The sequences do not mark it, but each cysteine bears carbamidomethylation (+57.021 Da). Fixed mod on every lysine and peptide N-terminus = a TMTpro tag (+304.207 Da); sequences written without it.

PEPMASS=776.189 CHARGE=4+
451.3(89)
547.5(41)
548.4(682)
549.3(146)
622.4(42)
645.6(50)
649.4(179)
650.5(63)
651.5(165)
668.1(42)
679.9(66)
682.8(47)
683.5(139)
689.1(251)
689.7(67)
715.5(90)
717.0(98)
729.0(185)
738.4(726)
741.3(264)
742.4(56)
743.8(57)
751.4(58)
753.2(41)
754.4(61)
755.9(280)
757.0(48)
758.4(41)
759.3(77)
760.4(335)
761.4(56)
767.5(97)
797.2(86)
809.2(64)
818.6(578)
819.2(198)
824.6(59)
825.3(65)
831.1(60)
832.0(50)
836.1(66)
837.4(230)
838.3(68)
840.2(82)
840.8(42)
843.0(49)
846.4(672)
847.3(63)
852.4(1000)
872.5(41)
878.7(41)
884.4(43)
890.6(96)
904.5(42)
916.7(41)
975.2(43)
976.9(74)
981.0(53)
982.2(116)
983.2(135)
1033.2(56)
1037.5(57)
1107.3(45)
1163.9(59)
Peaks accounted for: 451.3 is y1 | 548.4 is y2 | 649.4 is y3 | 890.6 is y5 | 1037.5 is y6 | 837.4 is y12++ | 715.5 is b7++ | 836.1 is b9++ | 904.5 is b10++ | 651.5 is b12+++ | 689.1 is b13+++ | 738.4 is b14+++ | 818.6 is b16+++ | 852.4 is b17+++ | 760.4 is y4-NH3 | 549.3 is y2 isotope | 650.5 is y3 isotope | 761.4 is y4-NH3 isotope
What it could be:
#1 LKGEMM[+15.9949]DLQHGSLFLQTPK, probability 55%
#2 LKGEM[+15.9949]MDLQHGSLFLQTPK, probability 45%
Protein match: L-lactate dehydrogenase B chain (LDHB, P07195) | Neutral mass: 3100.727 Da

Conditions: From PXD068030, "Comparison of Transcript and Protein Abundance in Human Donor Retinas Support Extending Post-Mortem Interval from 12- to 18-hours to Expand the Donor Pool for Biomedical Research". The origin of the sample is Homo sapiens. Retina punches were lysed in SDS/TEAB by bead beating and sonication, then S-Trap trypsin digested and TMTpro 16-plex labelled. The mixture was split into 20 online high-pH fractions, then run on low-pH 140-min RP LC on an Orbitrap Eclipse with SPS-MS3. Sample conditions: material: retina (macular punch inferior to fovea); mixed in multiplex: post-mortem interval 12 h and 18 h, 7 donors; fraction: high pH fraction 35% acetonitrile. The proteins were cleaved with trypsin. Fragment spectra were generated by CID and measured on Orbitrap Eclipse. The fragment scans are low resolution (about ±0.5 m/z).